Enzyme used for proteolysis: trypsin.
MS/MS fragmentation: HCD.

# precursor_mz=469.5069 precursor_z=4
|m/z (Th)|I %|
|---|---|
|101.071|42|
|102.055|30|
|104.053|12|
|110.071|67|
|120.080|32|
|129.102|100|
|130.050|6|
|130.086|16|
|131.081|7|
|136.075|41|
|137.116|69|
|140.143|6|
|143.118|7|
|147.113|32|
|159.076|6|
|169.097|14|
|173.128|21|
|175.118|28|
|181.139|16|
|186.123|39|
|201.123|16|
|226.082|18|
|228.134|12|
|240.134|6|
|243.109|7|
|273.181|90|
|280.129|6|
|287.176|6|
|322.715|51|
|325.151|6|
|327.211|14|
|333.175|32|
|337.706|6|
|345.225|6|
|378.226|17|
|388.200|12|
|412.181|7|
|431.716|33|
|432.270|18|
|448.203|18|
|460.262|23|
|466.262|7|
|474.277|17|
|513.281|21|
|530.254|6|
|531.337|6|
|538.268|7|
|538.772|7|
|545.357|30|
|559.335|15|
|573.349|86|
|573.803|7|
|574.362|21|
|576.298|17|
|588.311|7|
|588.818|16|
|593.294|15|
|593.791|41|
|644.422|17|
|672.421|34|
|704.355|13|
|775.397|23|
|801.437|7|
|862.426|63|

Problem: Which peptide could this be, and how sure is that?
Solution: IGRFVVQNVSAQKDGEK - 99%

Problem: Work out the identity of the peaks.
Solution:
147.113 → y1
333.175 → y3
448.203 → y4
576.298 → y5
704.355 → y6
775.397 → y7
388.200 → y7++
862.426 → y8
431.716 → y8++
538.268 → y10++
327.211 → b3
474.277 → b4
573.349 → b5
287.176 → b5++
672.421 → b6
129.102 → y1-H2O
130.086 → y1-NH3
593.294 → y11-H2O++
593.791 → y11-NH3++
143.118 → a2
545.357 → a5
644.422 → a6
101.071 → imm. Q
102.055 → imm. E
120.080 → imm. F
538.772 → y10++ isotope

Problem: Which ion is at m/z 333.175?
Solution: mz=333.175; ion=y3; description=the last 3 residues (GEK), charge 1+

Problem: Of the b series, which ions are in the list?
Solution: b3, b4, b5 and b6.

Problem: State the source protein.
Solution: Heat shock protein 105 kDa (HSPH1, Q92598), residues 459 to 475.

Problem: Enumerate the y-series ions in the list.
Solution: y1, y3, y4, y5, y6, y7, y8 and y10.